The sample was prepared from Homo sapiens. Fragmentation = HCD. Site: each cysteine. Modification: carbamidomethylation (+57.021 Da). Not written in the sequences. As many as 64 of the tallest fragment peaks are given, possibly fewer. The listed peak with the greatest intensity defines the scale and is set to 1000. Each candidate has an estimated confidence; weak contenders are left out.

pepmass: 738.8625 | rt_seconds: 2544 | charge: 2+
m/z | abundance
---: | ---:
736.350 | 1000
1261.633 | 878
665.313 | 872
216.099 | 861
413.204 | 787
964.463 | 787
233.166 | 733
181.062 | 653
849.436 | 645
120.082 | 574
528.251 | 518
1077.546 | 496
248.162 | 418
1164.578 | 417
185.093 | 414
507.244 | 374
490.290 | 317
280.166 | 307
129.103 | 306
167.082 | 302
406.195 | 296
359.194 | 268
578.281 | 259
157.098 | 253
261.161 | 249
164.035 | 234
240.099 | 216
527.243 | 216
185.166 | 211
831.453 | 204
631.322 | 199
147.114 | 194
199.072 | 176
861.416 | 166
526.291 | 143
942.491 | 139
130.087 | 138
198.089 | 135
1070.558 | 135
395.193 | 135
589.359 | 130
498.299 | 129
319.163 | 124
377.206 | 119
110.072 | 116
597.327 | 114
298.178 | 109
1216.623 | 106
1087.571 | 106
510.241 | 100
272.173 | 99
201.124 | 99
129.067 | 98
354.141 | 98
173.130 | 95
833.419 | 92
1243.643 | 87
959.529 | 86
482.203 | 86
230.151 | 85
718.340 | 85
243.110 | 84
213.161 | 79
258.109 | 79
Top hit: SQPSLDLASATSGDK
Certainty: 99%
Other candidates: none
Calculated monoisotopic mass: 1475.7104 Da
Precursor error: +0.1 ppm
Bonds covered: 12 of 14
Protein match: WD repeat-containing protein 44 (WDR44, Q5JSH3)
Precursor neutral mass: 1475.710 Da
Order not fixed by the main ion series: S1-Q2, G13-D14
Fragment matches:
129.10 y1-H2O
130.09 y1-NH3
147.11 y1
157.10 int PS-CO
167.08 int PS-H2O
173.13 int SL-CO
185.09 int PS
198.09 b2-H2O
199.07 b2-NH3
201.12 int SL
216.10 b2
280.17 int PSL-H2O
298.18 int PSL
319.16 y3
406.20 y4
413.20 int PSLD
507.24 y5
526.29 int PSLDL
578.28 y6
597.33 int PSLDLA
631.32 y13++
665.31 y7
718.34 y8-H2O
736.35 y8
849.44 y9
964.46 y10
1077.55 y11
1164.58 y12
1261.63 y13